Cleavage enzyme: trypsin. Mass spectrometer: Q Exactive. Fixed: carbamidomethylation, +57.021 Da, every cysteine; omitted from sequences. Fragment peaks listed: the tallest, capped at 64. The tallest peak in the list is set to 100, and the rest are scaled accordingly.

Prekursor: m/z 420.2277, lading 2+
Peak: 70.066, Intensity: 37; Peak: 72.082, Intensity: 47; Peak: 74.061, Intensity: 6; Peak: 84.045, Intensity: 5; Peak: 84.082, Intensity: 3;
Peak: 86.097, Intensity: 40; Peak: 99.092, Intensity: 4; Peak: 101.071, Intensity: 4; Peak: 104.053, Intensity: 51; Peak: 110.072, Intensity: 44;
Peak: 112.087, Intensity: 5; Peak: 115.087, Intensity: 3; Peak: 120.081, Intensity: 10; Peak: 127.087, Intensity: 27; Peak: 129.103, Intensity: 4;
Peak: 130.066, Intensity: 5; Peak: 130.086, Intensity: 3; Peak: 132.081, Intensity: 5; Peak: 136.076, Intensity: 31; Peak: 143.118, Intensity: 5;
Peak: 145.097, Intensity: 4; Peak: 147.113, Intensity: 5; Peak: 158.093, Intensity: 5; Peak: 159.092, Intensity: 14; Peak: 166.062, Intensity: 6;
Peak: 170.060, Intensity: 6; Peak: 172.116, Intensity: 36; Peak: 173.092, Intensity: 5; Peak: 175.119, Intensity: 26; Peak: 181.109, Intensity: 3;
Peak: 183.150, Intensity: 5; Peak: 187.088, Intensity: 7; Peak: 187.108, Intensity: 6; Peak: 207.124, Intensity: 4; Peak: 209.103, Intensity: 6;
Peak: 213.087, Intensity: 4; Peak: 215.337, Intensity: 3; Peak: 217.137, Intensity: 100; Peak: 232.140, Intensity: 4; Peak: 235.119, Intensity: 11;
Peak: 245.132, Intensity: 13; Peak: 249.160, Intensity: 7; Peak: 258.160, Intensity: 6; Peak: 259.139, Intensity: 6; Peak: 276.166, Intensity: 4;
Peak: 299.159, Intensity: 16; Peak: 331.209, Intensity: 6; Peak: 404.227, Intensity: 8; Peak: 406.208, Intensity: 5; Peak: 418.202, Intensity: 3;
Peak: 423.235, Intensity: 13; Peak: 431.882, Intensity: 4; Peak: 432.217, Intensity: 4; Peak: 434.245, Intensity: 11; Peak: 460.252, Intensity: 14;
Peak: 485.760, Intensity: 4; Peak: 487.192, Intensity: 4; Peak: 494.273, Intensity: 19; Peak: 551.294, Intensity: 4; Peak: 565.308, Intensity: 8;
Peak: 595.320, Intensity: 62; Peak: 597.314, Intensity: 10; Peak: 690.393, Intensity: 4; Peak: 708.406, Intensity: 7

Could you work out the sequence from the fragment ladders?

At charge 2+, a precursor m/z of 420.2277 gives a neutral mass of 838.441 Da.

y series, read from the C-terminus, starting from water plus a proton (19.018):
y1 175.119: +156.101 = R
y2 276.166: +101.047 = T
y3 423.235: +147.069 = F
y4 494.273: +71.038 = A
y5 595.320: +101.047 = T
y6 708.406: +113.086 = L/I
The last y ion falls 131.04 short of MH+, which corresponds to M

matched_peptide = MLTAFTR; calculated_mass = 838.437 Da. The steps do not tell L from I, so the letters chosen there are not shown by the ladders.

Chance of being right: 99%
Fragment matches: a(2)+ (217.137), y(5)+ (595.320), M immonium (104.053), L/I immonium (86.097), y(1)+ (175.119), y(4)+ (494.273), y(3)+ (423.235), b(2)+ (245.132), F immonium (120.081), y(6)+ (708.406), y(2)-NH3+ (259.139), T immonium (74.061), y(1)-NH3+ (158.093), int. TA (173.092), y(3)-NH3+ (406.208), R-NH3 immonium (112.087), int. TA-CO (145.097), y(2)+ (276.166), y(6)-H2O+ (690.393)